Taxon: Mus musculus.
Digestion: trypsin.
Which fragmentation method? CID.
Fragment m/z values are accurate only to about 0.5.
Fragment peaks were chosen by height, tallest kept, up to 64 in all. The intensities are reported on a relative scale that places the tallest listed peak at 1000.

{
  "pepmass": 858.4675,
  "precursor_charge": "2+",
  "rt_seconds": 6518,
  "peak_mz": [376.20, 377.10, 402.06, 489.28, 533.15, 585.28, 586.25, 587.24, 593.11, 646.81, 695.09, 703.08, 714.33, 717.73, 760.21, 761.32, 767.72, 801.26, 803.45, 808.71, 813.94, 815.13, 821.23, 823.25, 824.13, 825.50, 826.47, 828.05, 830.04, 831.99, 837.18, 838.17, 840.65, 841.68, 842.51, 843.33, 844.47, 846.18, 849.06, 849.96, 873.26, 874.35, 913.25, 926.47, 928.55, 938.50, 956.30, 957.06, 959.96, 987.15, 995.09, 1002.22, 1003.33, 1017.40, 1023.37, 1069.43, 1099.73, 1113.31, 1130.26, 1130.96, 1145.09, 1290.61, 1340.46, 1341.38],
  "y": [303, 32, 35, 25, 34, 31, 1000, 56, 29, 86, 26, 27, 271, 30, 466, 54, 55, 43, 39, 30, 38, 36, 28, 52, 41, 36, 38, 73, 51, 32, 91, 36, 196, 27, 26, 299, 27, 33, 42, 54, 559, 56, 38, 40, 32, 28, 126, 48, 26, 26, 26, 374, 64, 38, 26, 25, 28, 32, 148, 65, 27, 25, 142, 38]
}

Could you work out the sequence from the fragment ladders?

A neutral mass of 1714.920 Da follows from the precursor at m/z 858.4675 with charge 2+.

Series: y; read from: C-terminus; start: water plus a proton (19.018):
y1 376.20: +357.18 = K(+229.16)
y2 489.28: +113.08 = L/I
y3 586.25: +96.97 = P
y4 714.33: +128.08 = Q
y5 843.33: +129.00 = E
y6 956.30: +112.97 = L/I
y7 1069.43: +113.13 = L/I
From the end of the y ladder to the whole peptide (MH+): 646.50 = an open gap

Starting from a proton (1.007), the b series reads from the N-terminus:
b? 402.06: +401.05 = an open gap
b? 533.15: +131.09 = M
b? 646.81: +113.66 = N
b? 760.21: +113.40 = L/I
b? 873.26: +113.05 = L/I
b? 1002.22: +128.96 = E
b? 1130.26: +128.04 = Q
b? 1340.46: +210.20 = a gap, perhaps L/I + P
How far from the last b ion to MH+ minus water? 357.46 = K(+229.16)

Together the steps give <gap 401.05>MNLLEQPLK(+229.16), with each open stretch written as its mass. L is written for L/I.

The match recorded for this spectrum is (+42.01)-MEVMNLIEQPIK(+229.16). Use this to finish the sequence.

The gap of 401.05 is (+42.01)-MEV, calculated 401.162.
Peptide mass: 1714.920 Da (calculated).

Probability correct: 99%
Peak identities:
| m/z | ion |
|---|---|
| 376.20 | y1 |
| 489.28 | y2 |
| 586.25 | y3 |
| 714.33 | y4 |
| 843.33 | y5 |
| 956.30 | y6 |
| 1069.43 | y7 |
| 402.06 | b3 |
| 533.15 | b4 |
| 646.81 | b5 |
| 760.21 | b6 |
| 873.26 | b7 |
| 1002.22 | b8 |
| 1130.26 | b9 |
| 1340.46 | b11 |
| 938.50 | y6-H2O |
| 1113.31 | b9-NH3 |
| 377.10 | y1 13C |
| 587.24 | y3 13C |
| 761.32 | b6 13C |
| 844.47 | y5 13C |
| 874.35 | b7 13C |
| 1003.33 | b8 13C |
| 1341.38 | b11 13C |